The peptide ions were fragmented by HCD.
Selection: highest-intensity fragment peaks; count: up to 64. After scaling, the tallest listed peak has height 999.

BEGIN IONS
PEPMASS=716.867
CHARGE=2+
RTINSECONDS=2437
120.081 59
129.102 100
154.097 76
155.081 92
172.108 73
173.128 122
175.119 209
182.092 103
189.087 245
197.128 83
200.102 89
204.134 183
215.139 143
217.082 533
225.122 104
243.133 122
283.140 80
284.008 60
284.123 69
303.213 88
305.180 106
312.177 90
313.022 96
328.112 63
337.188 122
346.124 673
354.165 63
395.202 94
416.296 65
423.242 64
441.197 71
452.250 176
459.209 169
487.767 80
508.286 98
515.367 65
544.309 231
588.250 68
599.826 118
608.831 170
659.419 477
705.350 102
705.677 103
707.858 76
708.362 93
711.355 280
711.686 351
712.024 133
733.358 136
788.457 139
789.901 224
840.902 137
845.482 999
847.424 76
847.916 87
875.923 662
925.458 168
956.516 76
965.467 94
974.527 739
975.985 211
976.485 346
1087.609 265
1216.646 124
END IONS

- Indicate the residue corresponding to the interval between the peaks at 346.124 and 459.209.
  The match is leucine or isoleucine (L/I): gap 113.085, residue mass 113.084.

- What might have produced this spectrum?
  {"SEELEGEGSVLKR": "99%"}

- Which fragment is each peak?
  y1 175.119, a2 189.087, int EL-CO 215.139, b2 217.082, int EL-H2O 225.122, int EL 243.133, y2 303.213, b3-H2O 328.112, b3 346.124, y3 416.296, y8^2 423.242, b4-H2O 441.197, b4 459.209, y9^2 487.767, y4 515.367, y10^2 544.309, b5 588.250, y11-H2O^2 599.826, y11^2 608.831, y6 659.419, parent-H2O^2 707.858, parent-H2O^2 M+1 708.362, y7 788.457, y8 845.482, y9-H2O 956.516, y9 974.527, y10 1087.609, y11 1216.646

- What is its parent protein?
  Grainyhead-like protein 1 homolog (GRHL1, Q9NZI5), residues 493 to 505.

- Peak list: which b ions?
  b2, b3, b4 and b5.